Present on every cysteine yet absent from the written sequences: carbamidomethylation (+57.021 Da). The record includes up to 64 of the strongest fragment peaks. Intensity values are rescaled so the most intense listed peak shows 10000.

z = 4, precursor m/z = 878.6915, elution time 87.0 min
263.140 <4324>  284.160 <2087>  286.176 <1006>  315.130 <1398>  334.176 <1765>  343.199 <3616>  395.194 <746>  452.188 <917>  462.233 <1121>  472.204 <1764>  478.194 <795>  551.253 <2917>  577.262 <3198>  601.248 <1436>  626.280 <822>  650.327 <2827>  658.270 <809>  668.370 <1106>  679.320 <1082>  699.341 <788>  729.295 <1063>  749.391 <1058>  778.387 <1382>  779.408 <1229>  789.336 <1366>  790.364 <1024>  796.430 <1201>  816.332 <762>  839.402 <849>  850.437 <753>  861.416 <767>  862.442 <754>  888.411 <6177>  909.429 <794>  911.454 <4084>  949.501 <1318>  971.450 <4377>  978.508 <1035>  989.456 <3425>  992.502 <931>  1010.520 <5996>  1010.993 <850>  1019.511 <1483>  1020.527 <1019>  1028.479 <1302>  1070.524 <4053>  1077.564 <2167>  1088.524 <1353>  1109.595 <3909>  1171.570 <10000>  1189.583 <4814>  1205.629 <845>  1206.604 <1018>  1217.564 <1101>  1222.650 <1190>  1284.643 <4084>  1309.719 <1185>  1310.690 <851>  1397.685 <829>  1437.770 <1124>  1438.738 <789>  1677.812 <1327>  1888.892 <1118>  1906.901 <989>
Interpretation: VYAQDPDVTVTLATPSSAEEGASLVVDQHAVGATI, 0.99
Mods: none; Molecular formula: C152H243N39O56; Theoretical neutral mass: 3510.7366 Da; Mass error: +0.1 ppm; Share of listed intensity explained: 69%; Bonds covered: 17 of 34; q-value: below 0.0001; From protein: Calpain catalytic domain-containing protein (SMACR_04079, A0A8S8ZMG9)
Matched peaks:
263.140 <4324>(b2)  284.160 <2087>(unknown)  286.176 <1006>(y3-H2O)  315.130 <1398>(internal-AQD)  334.176 <1765>(b3)  343.199 <3616>(y4-H2O)  395.194 <746>(unknown)  452.188 <917>(internal-DQHA)  462.233 <1121>(b4)  472.204 <1764>(internal-PSSAE)  478.194 <795>(internal-YAQD)  551.253 <2917>(unknown)  577.262 <3198>(b5)  601.248 <1436>(internal-PSSAEE)  626.280 <822>(unknown)  650.327 <2827>(unknown)  658.270 <809>(unknown)  668.370 <1106>(y7)  679.320 <1082>(unknown)  699.341 <788>(unknown)  729.295 <1063>(unknown)  749.391 <1058>(unknown)  778.387 <1382>(unknown)  779.408 <1229>(y8-NH3)  789.336 <1366>(b7)  790.364 <1024>(unknown)  796.430 <1201>(y8)  816.332 <762>(unknown)  839.402 <849>(unknown)  850.437 <753>(unknown)  861.416 <767>(unknown)  862.442 <754>(unknown)  888.411 <6177>(b8)  909.429 <794>(unknown)  911.454 <4084>(y9)  949.501 <1318>(unknown)  971.450 <4377>(b9-H2O)  978.508 <1035>(unknown)  989.456 <3425>(b9)  992.502 <931>(y10-H2O)  1010.520 <5996>(y10)  1010.993 <850>(y21-NH3^2)  1019.511 <1483>(y21^2)  1020.527 <1019>(unknown)  1028.479 <1302>(unknown)  1070.524 <4053>(b10-H2O)  1077.564 <2167>(unknown)  1088.524 <1353>(b10)  1109.595 <3909>(y11)  1171.570 <10000>(b11-H2O)  1189.583 <4814>(b11)  1205.629 <845>(unknown)  1206.604 <1018>(unknown)  1217.564 <1101>(unknown)  1222.650 <1190>(unknown)  1284.643 <4084>(b12-H2O)  1309.719 <1185>(y13)  1310.690 <851>(unknown)  1397.685 <829>(unknown)  1437.770 <1124>(y15)  1438.738 <789>(unknown)  1677.812 <1327>(unknown)  1888.892 <1118>(unknown)  1906.901 <989>(unknown)

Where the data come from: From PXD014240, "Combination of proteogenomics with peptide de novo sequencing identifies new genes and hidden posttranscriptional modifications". Sample origin: Sordaria macrospora. Sample conditions: strain: R19027 (wild type); genotype: wild type; genome: PRJNA391581; material: mycelium; time: 7 days; medium: BMM liquid medium; method: trypsin digestion, pH 8. Protein digestion was performed with trypsin.